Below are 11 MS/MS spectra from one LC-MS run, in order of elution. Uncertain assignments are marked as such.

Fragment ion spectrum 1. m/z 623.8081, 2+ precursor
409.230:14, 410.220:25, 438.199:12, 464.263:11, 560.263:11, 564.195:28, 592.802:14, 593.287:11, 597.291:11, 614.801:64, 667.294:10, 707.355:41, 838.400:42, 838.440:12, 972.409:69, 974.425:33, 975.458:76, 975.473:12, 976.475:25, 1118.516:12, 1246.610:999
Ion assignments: 707.355 is y6 | 838.400 is y7 | 975.458 is y8 | 972.409 is b9 | 614.801 is p-18^2+ | 1246.610 is p
Candidate sequences:
* ATVHMSETDKK, 90%
Modifications: none; Theoretical neutral mass: 1245.6023 Da; Bonds covered: 4 of 10; Observed mass: 1245.602 Da

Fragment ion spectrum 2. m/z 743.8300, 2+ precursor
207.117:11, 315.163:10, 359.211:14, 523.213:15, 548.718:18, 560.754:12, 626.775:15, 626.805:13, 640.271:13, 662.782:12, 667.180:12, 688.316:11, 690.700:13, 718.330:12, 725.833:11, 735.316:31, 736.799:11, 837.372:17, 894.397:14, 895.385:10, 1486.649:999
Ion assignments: 837.372 is y7 | 894.397 is y8 | 626.775 is y11^2+ | 560.754 is y10-17^2+ | 207.117 is a2 | 735.316 is p-17^2+ | 1486.649 is p
Candidate sequences:
* YADKDGDC(cam)NTLSK, 90%
Modifications: carbamidomethylation on C8; Theoretical neutral mass: 1485.6406 Da; Bonds covered: 3 of 12; Observed mass: 1485.645 Da

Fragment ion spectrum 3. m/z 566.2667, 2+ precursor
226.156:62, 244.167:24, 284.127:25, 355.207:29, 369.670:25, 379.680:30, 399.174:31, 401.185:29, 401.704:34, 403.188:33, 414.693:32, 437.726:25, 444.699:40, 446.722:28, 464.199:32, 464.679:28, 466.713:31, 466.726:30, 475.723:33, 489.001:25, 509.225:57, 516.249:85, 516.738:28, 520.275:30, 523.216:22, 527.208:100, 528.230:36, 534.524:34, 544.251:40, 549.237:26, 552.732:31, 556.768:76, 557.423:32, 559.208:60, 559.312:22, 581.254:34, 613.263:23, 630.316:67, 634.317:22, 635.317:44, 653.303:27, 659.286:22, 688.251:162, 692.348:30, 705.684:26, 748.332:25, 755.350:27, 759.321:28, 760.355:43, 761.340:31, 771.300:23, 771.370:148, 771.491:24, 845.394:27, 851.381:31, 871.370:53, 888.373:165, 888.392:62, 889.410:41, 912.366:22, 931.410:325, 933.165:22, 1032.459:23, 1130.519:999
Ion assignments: 244.167 is y2 | 520.275 is y4 | 634.317 is y5 | 771.370 is y6 | 931.410 is y7 | 759.321 is b6 | 888.373 is b7 | 226.156 is y2-18
Candidate sequences:
* TVC(cam)HNFEPK, 99%
Modifications: carbamidomethylation on C3; Theoretical neutral mass: 1130.5179 Da; Bonds covered: 6 of 8; Observed mass: 1130.519 Da

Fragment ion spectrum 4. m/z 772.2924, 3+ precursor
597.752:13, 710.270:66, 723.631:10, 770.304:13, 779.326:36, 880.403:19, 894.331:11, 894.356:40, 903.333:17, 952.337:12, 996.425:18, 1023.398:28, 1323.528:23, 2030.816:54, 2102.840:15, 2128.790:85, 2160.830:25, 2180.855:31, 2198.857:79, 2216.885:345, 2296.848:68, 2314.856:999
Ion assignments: 952.337 is y16^2+ | 2128.790 is y18 | 996.425 is b9 | 779.326 is b14^2+ | 894.331 is b16^2+ | 597.752 is b11-18^2+ | 1323.528 is b12-18 | 770.304 is b14-18^2+
Candidate sequences:
* DAPKPQEDDSEEDTDDSM(ox)M(ox)K, 90%
Modifications: oxidation on M18 and oxidation on M19; Theoretical neutral mass: 2313.8737 Da; Bonds covered: 5 of 19; Observed mass: 2313.855 Da

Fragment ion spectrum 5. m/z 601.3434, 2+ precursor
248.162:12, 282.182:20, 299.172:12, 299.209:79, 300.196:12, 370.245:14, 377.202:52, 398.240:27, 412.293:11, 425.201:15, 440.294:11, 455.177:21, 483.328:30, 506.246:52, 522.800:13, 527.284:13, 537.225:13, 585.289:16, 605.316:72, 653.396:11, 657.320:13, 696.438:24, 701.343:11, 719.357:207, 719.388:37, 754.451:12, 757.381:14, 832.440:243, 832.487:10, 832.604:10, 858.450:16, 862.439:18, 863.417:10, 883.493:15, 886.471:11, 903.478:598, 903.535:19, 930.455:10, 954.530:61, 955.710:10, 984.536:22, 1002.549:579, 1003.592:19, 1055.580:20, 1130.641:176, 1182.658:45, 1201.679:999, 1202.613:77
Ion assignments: 248.162 is y2 | 377.202 is y3 | 506.246 is y4 | 605.316 is y5 | 719.357 is y6 | 832.440 is y7 | 903.478 is y8 | 1002.549 is y9 | 1130.641 is y10 | 299.209 is b3 | 370.245 is b4 | 483.328 is b5 | 696.438 is b7 | 954.530 is b9 | 1055.580 is b10 | 701.343 is y6-18 | 984.536 is y9-18 | 282.182 is b3-17 | 1201.679 is p | 299.172 is internal-AIN | 398.240 is internal-VAIN | 412.293 is internal-KVAI
Candidate sequences:
* AKVAINVEETK, 99%
Modifications: none; Theoretical neutral mass: 1200.6714 Da; Bonds covered: 10 of 10; Observed mass: 1200.672 Da

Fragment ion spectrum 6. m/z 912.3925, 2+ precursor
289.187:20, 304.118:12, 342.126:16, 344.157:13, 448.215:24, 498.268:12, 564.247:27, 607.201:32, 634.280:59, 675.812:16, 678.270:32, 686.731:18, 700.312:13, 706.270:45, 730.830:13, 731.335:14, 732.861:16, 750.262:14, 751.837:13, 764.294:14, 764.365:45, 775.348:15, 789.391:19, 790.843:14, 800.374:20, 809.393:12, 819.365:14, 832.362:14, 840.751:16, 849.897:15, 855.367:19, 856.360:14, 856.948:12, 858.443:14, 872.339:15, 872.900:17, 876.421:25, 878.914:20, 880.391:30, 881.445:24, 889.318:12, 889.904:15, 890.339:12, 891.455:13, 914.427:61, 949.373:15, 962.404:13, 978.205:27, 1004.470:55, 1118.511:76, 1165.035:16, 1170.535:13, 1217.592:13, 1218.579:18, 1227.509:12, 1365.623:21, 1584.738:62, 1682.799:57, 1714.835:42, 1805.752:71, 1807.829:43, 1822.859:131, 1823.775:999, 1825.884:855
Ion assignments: 448.215 is y4 | 634.280 is y6 | 876.421 is y8 | 1004.470 is y9 | 1118.511 is y10 | 1217.592 is y11 | 790.843 is y14^2+ | 855.367 is y15^2+ | 607.201 is b5 | 706.270 is b6 | 344.157 is y3-17 | 880.391 is p-64^2+ | 1823.775 is p
Candidate sequences:
* NEDTM(ox)VNQELADSDAR, 90%
Modifications: oxidation on M5; Theoretical neutral mass: 1822.7639 Da; Bonds covered: 8 of 15; Observed mass: 1822.770 Da

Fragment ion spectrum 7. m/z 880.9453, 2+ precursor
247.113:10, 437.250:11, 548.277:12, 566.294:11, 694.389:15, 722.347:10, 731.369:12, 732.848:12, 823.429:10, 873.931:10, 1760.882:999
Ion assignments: 823.429 is y7 | 437.250 is b4 | 566.294 is b5 | 694.389 is b6 | 722.347 is y12-18^2+ | 548.277 is b5-18 | 1760.882 is p
Candidate sequences:
* SLVHEKDEAVYSDIR, 90%
Modifications: none; Theoretical neutral mass: 1759.8741 Da; Bonds covered: 4 of 14; Observed mass: 1759.876 Da

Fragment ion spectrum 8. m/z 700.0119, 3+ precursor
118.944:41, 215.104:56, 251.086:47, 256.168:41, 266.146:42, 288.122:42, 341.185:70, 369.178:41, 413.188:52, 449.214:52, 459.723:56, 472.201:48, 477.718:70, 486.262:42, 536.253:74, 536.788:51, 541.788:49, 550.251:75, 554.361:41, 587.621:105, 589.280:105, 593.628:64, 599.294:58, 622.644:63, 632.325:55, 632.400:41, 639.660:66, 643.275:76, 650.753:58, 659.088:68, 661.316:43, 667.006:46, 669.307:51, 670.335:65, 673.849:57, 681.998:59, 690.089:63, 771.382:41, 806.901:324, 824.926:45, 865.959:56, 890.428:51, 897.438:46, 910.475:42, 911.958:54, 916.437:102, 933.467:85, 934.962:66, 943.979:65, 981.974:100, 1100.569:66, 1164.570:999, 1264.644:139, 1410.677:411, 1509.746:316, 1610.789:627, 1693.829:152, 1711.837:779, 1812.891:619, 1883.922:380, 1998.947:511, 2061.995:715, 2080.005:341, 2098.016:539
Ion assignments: 477.718 is y8^2+ | 1164.570 is y10 | 632.325 is y11^2+ | 1410.677 is y12 | 1509.746 is y13 | 1610.789 is y14 | 1711.837 is y15 | 1812.891 is y16 | 1883.922 is y17 | 1998.947 is y18 | 215.104 is b2 | 589.280 is b6 | 1100.569 is y10-64 | 1693.829 is y15-18 | 933.467 is y17-18^2+ | 369.178 is b4-18 | 670.335 is b7-18 | 771.382 is b8-64 | 916.437 is b9-18 | 806.901 is b15-18^2+ | 2098.016 is p
Candidate sequences:
* VDATTTVM(ox)VPLM(ox)THTGTYK, 99%
Modifications: oxidation on M8 and oxidation on M12; Theoretical neutral mass: 2097.0122 Da; Bonds covered: 10 of 18; Observed mass: 2097.014 Da

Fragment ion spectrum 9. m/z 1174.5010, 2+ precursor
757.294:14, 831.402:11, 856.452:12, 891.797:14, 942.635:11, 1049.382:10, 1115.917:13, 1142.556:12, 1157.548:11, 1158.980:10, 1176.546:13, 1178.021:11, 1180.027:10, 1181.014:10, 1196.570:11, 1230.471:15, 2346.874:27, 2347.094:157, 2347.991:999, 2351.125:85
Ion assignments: 856.452 is y7 | 1049.382 is b9 | 757.294 is b7-17 | 2347.991 is p
Candidate sequences:
* C(cam)NQAAQTC(cam)DDPSGSPSEPWLK, 60%
* anything else, 40%
Observed mass: 2346.987 Da

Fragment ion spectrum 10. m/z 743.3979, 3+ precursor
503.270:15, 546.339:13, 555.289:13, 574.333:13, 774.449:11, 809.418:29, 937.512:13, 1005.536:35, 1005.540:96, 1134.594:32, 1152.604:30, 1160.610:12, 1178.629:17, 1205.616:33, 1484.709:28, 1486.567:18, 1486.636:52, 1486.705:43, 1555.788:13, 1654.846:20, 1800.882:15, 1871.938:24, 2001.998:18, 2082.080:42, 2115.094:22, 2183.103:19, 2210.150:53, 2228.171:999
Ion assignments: 503.270 is y8^2+ | 2115.094 is y17 | 1005.540 is b8 | 1152.604 is b9 | 2082.080 is b17 | 1134.594 is b9-18 | 1205.616 is b10-18 | 2228.171 is p
Candidate sequences:
* LTYLQWLSFANNRLFDVK, 90%
Modifications: none; Theoretical neutral mass: 2227.1790 Da; Bonds covered: 5 of 17; Observed mass: 2227.172 Da

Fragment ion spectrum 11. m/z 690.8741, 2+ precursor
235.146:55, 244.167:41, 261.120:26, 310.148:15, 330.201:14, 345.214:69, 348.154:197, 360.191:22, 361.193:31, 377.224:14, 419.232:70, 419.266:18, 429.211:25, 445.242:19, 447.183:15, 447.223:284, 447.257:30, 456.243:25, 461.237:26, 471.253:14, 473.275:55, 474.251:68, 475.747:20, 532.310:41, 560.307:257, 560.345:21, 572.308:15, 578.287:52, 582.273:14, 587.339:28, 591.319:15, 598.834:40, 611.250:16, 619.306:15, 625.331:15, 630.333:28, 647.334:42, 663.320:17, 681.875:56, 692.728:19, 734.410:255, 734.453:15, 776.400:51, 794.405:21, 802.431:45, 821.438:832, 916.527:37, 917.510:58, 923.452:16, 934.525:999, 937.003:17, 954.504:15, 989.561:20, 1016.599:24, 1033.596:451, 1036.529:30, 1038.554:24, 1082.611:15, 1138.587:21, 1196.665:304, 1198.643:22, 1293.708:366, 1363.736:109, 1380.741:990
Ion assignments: 244.167 is y2 | 345.214 is y3 | 474.251 is y4 | 587.339 is y5 | 734.410 is y6 | 821.438 is y7 | 934.525 is y8 | 1033.596 is y9 | 1196.665 is y10 | 598.834 is y10^2+ | 1293.708 is y11 | 348.154 is b3 | 447.223 is b4 | 560.307 is b5 | 647.334 is b6 | 794.405 is b7 | 1036.529 is b9 | 456.243 is y4-18 | 916.527 is y8-18 | 917.510 is y8-17 | 429.211 is b4-18 | 776.400 is b7-18 | 532.310 is a5 | 681.875 is p-18^2+ | 1380.741 is p | 360.191 is internal-PYV | 447.257 is internal-VLSF | 473.275 is internal-PYVL
Candidate sequences:
* SPYVLSFIETPK, 99%
Modifications: none; Theoretical neutral mass: 1379.7337 Da; Bonds covered: 10 of 11; Observed mass: 1379.734 Da

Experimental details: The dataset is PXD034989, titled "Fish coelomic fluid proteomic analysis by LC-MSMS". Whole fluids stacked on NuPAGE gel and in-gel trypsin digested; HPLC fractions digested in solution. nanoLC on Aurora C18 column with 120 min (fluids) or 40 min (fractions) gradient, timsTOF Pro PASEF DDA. Sample details: organism: Oncorhynchus mykiss. The digest was prepared with trypsin. What were the spectra measured on? timsTOF Pro.